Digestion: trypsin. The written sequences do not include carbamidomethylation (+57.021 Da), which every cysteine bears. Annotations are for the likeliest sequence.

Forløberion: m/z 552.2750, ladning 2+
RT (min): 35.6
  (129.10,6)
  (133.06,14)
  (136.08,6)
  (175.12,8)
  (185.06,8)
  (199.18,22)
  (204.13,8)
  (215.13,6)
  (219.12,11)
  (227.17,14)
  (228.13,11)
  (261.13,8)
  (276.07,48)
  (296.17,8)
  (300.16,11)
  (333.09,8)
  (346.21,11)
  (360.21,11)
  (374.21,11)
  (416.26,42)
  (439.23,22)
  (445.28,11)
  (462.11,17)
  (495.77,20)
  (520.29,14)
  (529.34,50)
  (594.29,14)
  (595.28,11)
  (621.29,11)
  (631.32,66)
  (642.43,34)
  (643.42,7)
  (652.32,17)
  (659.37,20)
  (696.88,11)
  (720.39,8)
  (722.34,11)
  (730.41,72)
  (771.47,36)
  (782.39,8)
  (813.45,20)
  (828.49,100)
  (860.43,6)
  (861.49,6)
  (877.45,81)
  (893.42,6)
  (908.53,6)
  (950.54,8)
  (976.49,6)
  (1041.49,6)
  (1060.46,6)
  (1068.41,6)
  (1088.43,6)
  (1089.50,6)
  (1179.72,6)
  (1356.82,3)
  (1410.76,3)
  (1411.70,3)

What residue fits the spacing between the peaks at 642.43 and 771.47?
The peaks are 129.04 apart, matching glutamate (E) with residue mass 129.04.

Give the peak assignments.
175.12 (y1), 416.26 (y3), 529.34 (y4), 642.43 (y5), 771.47 (y6), 828.49 (y7), 276.07 (b2), 333.09 (b3)

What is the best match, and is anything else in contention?
DCGELILQR, 0.95

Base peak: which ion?
Peak m/z 828.49 -> y7: the last 7 residues (GELILQR), charge 1+.